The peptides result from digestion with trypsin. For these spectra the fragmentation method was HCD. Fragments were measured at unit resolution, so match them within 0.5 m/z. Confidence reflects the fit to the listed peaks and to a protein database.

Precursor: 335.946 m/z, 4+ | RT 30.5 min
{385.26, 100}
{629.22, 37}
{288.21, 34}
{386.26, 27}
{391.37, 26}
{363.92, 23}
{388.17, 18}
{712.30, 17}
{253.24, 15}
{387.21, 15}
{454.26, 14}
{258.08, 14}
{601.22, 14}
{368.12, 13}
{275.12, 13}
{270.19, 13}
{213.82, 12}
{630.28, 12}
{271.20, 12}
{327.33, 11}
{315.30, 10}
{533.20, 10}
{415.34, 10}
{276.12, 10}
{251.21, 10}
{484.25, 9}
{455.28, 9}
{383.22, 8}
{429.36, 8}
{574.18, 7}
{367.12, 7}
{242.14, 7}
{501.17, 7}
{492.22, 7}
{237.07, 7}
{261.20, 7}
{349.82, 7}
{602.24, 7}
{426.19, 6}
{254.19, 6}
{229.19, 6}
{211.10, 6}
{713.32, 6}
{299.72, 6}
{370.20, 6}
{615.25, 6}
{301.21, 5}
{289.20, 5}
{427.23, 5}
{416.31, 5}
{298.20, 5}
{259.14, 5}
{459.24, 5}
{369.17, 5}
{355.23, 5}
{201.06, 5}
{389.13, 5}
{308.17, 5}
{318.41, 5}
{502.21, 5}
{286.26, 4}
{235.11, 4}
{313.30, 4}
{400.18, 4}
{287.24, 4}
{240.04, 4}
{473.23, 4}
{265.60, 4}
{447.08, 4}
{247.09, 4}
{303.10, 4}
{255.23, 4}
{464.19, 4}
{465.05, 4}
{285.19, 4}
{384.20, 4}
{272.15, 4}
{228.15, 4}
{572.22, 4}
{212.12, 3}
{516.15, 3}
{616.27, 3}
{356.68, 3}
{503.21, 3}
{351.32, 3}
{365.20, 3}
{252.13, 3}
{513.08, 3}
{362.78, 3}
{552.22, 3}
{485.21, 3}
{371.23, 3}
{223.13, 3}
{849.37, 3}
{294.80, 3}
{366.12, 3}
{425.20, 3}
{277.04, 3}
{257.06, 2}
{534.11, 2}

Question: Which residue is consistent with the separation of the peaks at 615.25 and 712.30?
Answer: A gap of 97.05 fits proline (P), residue mass 97.05.

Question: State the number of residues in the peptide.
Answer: A total of 12 residues.

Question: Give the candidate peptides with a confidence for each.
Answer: GAILHHPMVPIR
Confidence in the match: confident

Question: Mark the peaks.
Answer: 385.26 [y_3], 629.22 [b_6], 288.21 [y_2], 386.26 [y_3 iso1], 363.92 [b_7++], 712.30 [y_6], 368.12 [y_3-NH3], 270.19 [y_2-H2O], 630.28 [b_6 iso1], 315.30 [b_6++], 484.25 [y_4], 242.14 [b_3], 492.22 [b_5], 713.32 [y_6 iso1], 615.25 [y_5], 369.17 [y_3-NH3 iso1], 355.23 [b_4], 485.21 [y_4 iso1], 849.37 [y_7]

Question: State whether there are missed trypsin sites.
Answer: Zero.